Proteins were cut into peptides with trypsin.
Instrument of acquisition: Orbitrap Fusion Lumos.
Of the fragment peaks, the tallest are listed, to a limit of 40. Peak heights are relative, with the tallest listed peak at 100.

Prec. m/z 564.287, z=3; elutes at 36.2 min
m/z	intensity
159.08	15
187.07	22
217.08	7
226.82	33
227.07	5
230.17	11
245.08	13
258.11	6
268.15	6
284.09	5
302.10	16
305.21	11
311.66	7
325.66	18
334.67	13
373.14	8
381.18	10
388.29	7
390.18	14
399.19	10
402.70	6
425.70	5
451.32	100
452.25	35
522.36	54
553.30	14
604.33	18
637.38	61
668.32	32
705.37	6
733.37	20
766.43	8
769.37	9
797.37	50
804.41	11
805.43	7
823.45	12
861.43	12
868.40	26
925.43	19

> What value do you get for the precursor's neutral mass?
The calculation (m/z − 1.00728) × 3 returns 1689.839 Da.

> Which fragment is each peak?
451.32  y1
522.36  y2
637.38  y3
766.43  y4
823.45  y5
452.25  b1
553.30  b2
668.32  b3
797.37  b4
868.40  b5
925.43  b6
805.43  y5-18
604.33  b3-64
733.37  b4-64
804.41  b5-64
861.43  b6-64
769.37  a4
159.08  GE-28 internal
187.07  GE internal
217.08  TD internal
227.07  DE-18 internal
245.08  DE internal
258.11  EAG internal
284.09  GED-18 internal
302.10  GED internal
373.14  DEAG internal
305.21  intact tag

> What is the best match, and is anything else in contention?
1. (+304.21)-M(+15.99)TDEAGEDAK(+304.21) - 0.99

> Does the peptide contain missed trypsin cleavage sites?
Count: 0.

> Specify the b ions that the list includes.
b1, b2, b3, b4, b5 and b6.

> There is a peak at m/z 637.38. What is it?
mz=637.38; ion=y3; description=the last 3 residues (DAK), charge 1+